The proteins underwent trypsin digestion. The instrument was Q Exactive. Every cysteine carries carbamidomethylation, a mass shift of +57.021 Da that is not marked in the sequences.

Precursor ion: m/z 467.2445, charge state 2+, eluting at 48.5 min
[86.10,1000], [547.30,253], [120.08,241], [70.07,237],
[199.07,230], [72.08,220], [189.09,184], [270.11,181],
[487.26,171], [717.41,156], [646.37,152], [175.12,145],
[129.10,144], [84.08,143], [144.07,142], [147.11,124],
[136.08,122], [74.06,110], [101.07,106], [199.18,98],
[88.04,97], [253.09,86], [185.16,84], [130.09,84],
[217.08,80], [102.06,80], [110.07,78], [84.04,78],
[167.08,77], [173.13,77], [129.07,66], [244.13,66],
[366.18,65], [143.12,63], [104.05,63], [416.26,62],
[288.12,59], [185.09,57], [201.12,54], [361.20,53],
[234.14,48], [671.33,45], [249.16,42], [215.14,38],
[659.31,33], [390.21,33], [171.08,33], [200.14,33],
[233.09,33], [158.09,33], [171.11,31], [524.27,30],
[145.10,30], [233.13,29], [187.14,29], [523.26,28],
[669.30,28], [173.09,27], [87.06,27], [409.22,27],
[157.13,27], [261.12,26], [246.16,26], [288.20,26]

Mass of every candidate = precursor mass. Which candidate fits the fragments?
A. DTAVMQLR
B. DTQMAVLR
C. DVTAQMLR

A (DTAVMQLR). The number of matched b and y ions is 8 for A, 4 for B and 3 for C.

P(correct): 0.99
Ions assigned: Imm-V (72.08), Imm-T (74.06), Imm-Q-NH3 (84.04), Imm-L/I (86.10), a1 (88.04), Imm-Q (101.07), Imm-M (104.05), int AV-CO (143.12), int TA-CO (145.10), y1-NH3 (158.09), int AV (171.11), int TA (173.09), y1 (175.12), a2 (189.09), b2-H2O (199.07), b2 (217.08), b3-H2O (270.11), b3 (288.12), y2 (288.20), y3 (416.26), y4 (547.30), y5 (646.37), y6 (717.41)